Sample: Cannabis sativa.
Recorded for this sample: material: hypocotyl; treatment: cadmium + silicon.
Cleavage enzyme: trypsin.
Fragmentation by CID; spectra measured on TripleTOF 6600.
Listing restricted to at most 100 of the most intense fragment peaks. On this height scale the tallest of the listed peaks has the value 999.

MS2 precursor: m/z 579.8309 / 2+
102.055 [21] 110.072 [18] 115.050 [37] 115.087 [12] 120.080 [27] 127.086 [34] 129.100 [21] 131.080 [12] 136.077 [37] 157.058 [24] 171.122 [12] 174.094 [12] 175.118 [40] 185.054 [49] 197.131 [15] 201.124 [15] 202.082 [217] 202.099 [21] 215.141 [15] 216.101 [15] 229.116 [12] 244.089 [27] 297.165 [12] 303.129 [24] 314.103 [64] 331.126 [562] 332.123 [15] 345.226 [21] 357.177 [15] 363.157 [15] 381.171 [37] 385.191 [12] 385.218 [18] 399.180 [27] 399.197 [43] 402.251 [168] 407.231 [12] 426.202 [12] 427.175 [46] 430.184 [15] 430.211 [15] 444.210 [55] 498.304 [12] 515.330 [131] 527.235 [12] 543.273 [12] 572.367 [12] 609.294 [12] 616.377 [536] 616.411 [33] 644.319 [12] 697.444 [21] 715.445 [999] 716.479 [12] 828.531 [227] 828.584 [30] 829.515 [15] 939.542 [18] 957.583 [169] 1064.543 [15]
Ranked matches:
  SNEIVTIGGIR: firm
Modified residues: none | Chemical formula: C49H87N15O17 | Mass error: +5.9 ppm | Matched intensity: 84% | Bond coverage: 8 of 10 | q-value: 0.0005 | Precursor neutral mass: 1157.647 Da
Annotation:
175.118  y1
345.226  y3
402.251  y4
515.330  y5
616.377  y6
715.445  y7
828.531  y8
957.583  y9
202.082  b2
331.126  b3
444.210  b4
543.273  b5
644.319  b6
385.218  y4-NH3
498.304  y5-NH3
697.444  y7-H2O
185.054  b2-NH3
314.103  b3-NH3
426.202  b4-H2O
427.175  b4-NH3
303.129  a3
115.050  int. GG
201.124  int. VT
215.141  int. TI
357.177  int. NEI
102.055  immonium E